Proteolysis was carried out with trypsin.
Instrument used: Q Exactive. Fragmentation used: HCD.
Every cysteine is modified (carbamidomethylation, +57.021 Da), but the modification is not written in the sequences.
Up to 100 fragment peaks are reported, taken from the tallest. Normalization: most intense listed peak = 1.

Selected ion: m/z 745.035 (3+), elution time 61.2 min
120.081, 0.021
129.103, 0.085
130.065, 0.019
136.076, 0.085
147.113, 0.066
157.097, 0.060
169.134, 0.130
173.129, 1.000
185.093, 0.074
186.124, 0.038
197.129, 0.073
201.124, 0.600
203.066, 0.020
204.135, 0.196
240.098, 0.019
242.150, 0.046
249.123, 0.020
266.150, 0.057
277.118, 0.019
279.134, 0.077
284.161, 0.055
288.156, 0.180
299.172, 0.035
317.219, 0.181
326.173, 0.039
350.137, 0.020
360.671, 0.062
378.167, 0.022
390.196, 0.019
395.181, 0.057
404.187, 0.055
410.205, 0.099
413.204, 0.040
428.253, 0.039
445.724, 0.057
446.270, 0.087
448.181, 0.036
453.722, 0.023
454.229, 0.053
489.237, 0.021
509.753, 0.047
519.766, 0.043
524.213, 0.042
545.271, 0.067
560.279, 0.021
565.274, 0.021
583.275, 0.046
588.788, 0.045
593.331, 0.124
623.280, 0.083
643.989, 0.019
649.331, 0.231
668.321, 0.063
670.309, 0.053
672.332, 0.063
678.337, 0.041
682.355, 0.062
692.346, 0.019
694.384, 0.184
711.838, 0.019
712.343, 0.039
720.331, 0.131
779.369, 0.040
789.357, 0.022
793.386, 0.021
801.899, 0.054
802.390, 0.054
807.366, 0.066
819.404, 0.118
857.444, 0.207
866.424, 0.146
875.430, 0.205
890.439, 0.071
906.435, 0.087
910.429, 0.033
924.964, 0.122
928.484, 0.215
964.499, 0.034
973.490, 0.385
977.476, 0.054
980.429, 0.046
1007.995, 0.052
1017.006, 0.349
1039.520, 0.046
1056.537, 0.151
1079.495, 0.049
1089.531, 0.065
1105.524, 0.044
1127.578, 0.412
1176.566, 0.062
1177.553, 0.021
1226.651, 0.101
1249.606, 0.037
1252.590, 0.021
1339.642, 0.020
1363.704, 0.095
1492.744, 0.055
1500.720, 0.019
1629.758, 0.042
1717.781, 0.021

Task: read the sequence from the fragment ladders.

Precursor m/z 745.035 at 3+ works out to 2232.083 Da neutral mass.

We read the y series from the C-terminus, starting from water plus a proton (19.018):
y1 147.113: +128.095 = K
y2 204.135: +57.022 = G
y3 317.219: +113.084 = L/I
y5 593.331: +276.112 = a gap that could be E + F
y6 694.384: +101.053 = T
y7 857.444: +163.060 = Y
y8 928.484: +71.040 = A
y9 1056.537: +128.053 = Q
y10 1127.578: +71.041 = A
y11 1226.651: +99.073 = V
y12 1363.704: +137.053 = H
y13 1492.744: +129.040 = E
Difference between MH+ and the last y ion: 740.35 = a gap of unknown composition

b ions read from the N-terminal end; the starting point is a proton (1.007):
b2 201.124: +200.117 = a gap that could be L/I + S, or T + V
b3 288.156: +87.032 = S

Joining the ladders at b 288.156 and y 1492.744: 453.20 = a gap of unknown composition

Putting the steps together: [200.117 Da]S[453.20 Da]EHVAQAYT[276.112 Da]LGK. This is not a full sequence. Read L as L or I.

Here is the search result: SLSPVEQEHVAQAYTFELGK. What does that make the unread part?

200.117: SL, 200.116 by calculation
453.20: PVEQ, 453.222 by calculation
276.112: FE, 276.111 by calculation
The peptide's calculated mass is 2232.106 Da.

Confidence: 90%
Ion assignments:
* 120.081 = F immonium
* 129.103 = y1-H2O
* 136.076 = Y immonium
* 147.113 = y1
* 157.097 = int. SP-CO
* 169.134 = int. PV-CO
* 173.129 = a2
* 185.093 = int. SP
* 186.124 = y2-H2O
* 197.129 = int. PV
* 201.124 = b2
* 204.135 = y2
* 249.123 = int. TF
* 266.150 = int. SPV-H2O
* 277.118 = int. FE
* 284.161 = int. SPV
* 288.156 = b3
* 299.172 = int. VAQ
* 317.219 = y3
* 326.173 = int. PVE
* 378.167 = int. TFE
* 413.204 = int. SPVE
* 428.253 = y4-H2O
* 454.229 = int. PVEQ
* 519.766 = y9-H2O²⁺
* 524.213 = int. EQEH
* 545.271 = b10-NH3²⁺
* 583.275 = int. PVEQE
* 593.331 = y5
* 649.331 = y17³⁺
* 678.337 = y18³⁺
* 682.355 = y12²⁺
* 694.384 = y6
* 720.331 = int. PVEQEH
* 801.899 = y14-H2O²⁺
* 802.390 = y14-NH3²⁺
* 857.444 = y7
* 866.424 = y15-H2O²⁺
* 875.430 = y15²⁺
* 924.964 = y16²⁺
* 928.484 = y8
* 973.490 = y17²⁺
* 1007.995 = y18-H2O²⁺
* 1017.006 = y18²⁺
* 1039.520 = y9-NH3
* 1056.537 = y9
* 1089.531 = b10-NH3
* 1127.578 = y10
* 1226.651 = y11
* 1363.704 = y12
* 1492.744 = y13